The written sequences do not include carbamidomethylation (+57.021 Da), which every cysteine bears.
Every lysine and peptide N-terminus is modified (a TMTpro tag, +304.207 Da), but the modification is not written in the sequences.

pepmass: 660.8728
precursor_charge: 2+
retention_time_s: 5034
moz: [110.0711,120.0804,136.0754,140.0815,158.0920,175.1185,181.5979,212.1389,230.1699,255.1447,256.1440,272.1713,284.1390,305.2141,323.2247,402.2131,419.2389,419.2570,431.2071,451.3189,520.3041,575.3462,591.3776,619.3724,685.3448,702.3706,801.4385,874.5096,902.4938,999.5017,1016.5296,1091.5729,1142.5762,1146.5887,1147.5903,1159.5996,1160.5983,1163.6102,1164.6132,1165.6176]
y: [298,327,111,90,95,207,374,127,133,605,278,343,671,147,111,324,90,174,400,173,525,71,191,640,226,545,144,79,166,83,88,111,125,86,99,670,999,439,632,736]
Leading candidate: NTVPWFPR
Probability correct: 99%
Modified residues: only the fixed ones | Monoisotopic mass: 1319.7311 Da | Precursor mass error: -0.0 ppm | Intensity explained: 42% | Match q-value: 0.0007 | Protein: Phenylalanine-4-hydroxylase (Pah, P16331) | Position in protein: 116-123 | Taxon: Mus musculus | Stretches of unproven order: P4-W5
Explained peaks:
m/z 619.3724: b3+
m/z 255.1447: y2-NH3+
m/z 702.3706: y5+
m/z 520.3041: b2+
m/z 431.2071: int PWF
m/z 272.1713: y2+
m/z 120.0804: F immonium
m/z 402.2131: y3-NH3+
m/z 685.3448: y5-NH3+
m/z 175.1185: y1+
m/z 591.3776: a3+
m/z 419.2570: b1+
m/z 305.2141: intact tag
m/z 801.4385: y6+
m/z 158.0920: y1-NH3+
m/z 419.2389: y3+

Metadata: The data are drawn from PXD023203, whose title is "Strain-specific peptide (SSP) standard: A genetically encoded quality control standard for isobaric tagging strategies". Organism(s): Mus musculus. Experimental condition: material: liver; mixed channels: liver from 8 mouse strains (129S1/SvImJ, A/J, C57BL/6J, CAST/EiJ, NOD/ShiLtJ, NZO/HlLtJ, PWK/PhJ, WSB/EiJ). Protein cleavage by trypsin. The spectra come from Orbitrap Eclipse, and fragmentation was by HCD.